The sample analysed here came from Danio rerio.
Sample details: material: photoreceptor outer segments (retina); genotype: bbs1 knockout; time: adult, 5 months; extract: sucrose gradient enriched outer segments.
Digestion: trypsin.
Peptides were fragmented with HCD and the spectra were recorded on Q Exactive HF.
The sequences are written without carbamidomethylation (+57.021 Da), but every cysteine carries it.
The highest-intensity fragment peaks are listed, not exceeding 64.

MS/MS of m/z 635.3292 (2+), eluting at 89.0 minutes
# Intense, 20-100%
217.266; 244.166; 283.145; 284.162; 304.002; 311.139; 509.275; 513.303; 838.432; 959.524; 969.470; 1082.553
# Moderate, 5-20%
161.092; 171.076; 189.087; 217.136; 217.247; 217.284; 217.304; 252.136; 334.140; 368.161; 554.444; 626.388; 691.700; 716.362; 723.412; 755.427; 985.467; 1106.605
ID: YFGFELPATPK
Assignment confidence: very high, 99%
Alternatives: none found
Mods: none
Precursor error: -0.2 ppm
Explained intensity: 40%
Backbone bonds with an ion: 6 of 10
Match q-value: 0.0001
From protein: MICOS complex subunit MIC13 (micos13, Q1LUK1)
Order not fixed by the main ion series: Y1-F2, P7-T9, P10-K11
Fragment matches: {"y2": 244.166, "y5": 513.303, "y6": 626.388, "y7": 755.427, "y9": 959.524, "b2": 311.139, "b3": 368.161, "a2": 283.145, "GFE internal": 334.140}